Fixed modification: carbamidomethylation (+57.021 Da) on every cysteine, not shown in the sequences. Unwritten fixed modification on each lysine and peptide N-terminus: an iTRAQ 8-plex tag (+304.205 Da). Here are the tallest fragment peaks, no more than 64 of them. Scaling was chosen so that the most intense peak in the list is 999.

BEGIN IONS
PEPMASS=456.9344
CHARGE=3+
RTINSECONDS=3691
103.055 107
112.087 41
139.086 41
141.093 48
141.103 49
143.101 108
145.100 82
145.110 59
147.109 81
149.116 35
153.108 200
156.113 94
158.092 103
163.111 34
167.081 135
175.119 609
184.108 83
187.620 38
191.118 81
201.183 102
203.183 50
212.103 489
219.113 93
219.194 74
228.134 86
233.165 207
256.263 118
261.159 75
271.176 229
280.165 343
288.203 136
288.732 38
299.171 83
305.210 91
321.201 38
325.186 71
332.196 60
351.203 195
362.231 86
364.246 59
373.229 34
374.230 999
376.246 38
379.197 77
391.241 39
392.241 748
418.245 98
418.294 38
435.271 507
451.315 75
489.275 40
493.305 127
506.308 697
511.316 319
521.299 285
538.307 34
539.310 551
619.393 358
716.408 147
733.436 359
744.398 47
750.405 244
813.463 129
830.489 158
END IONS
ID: SFPNLAFIR
Estimated probability: 0.99
Modifications: only the fixed ones | Chemical formula: C58[13C]7H101N16[15N]O15 | Theoretical neutral mass: 1367.7868 Da | Precursor error: -4.0 ppm | Share of listed intensity explained: 65% | Backbone bonds with an ion: 8 of 8 | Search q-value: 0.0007 | Observed mass: 1367.781 Da
Explained peaks: 112.087: immonium R-NH3, 158.092: y_1-NH3, 175.119: y_1, 184.108: int. PN-CO, 191.118: int. AF-CO, 212.103: int. PN, 219.113: int. AF, 228.134: int. NL, 233.165: int. FI-CO, 261.159: int. FI, 271.176: y_2-NH3, 288.203: y_2, 299.171: int. NLA, 325.186: int. PNL, 332.196: int. LAF, 364.246: a_1, 392.241: b_1, 418.245: y_3-NH3, 435.271: y_3, 506.308: y_4, 511.316: a_2, 521.299: b_2-H2O, 539.310: b_2, 619.393: y_5, 716.408: y_6-NH3, 733.436: y_6, 750.405: b_4, 813.463: y_7-NH3, 830.489: y_7

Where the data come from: In terms of species, the sample is from Homo sapiens. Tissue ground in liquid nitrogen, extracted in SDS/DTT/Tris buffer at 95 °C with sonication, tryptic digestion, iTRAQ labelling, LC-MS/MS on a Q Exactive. Sample details: material: uterosacral ligament connective tissue. The digesting enzyme was trypsin. The mass spectrometer used for acquisition was Q Exactive.